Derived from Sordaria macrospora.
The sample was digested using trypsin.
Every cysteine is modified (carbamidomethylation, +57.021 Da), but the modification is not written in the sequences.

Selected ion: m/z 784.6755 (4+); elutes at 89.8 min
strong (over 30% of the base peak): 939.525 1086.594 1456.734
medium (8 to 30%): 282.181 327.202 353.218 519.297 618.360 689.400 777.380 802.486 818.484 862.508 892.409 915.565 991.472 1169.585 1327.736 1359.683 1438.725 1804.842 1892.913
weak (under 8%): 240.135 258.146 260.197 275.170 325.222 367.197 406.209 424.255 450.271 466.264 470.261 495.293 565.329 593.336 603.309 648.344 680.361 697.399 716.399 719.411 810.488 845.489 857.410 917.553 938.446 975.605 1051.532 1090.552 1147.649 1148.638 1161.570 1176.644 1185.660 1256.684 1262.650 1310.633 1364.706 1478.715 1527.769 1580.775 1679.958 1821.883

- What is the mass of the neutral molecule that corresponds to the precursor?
  3134.673 Da, calculated as (m/z − 1.00728) × 4.

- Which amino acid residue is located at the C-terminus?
  Lysine (K).

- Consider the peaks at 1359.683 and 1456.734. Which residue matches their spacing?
  A residue mass of 97.053, that of proline (P), matches the observed gap of 97.051.

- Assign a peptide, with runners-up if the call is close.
  - KLVGNNALEFVAAPALAPPTAVVDEELMQK: firm, 99%

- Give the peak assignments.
  240.135 internal AAP, 258.146 y2-NH3, 275.170 y2, 282.181 internal PAL, 353.218 internal APAL, 367.197 internal APPT, 406.209 y3, 450.271 internal PALAP, 466.264 internal PPTAV, 470.261 b9²⁺, 495.293 b5-NH3, 519.297 y4, 593.336 b11²⁺, 648.344 y5, 680.361 b7-NH3, 697.399 b7, 777.380 y6, 810.488 b8, 892.409 y7, 939.525 b9, 991.472 y8, 1086.594 b10, 1090.552 y9, 1161.570 y10, 1185.660 b11, 1256.684 b12, 1262.650 y11, 1327.736 b13, 1359.683 y12, 1438.725 y13-H2O, 1456.734 y13, 1527.769 y14, 1679.958 b17

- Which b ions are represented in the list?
  b7, b8, b9, b10, b11, b12, b13 and b17.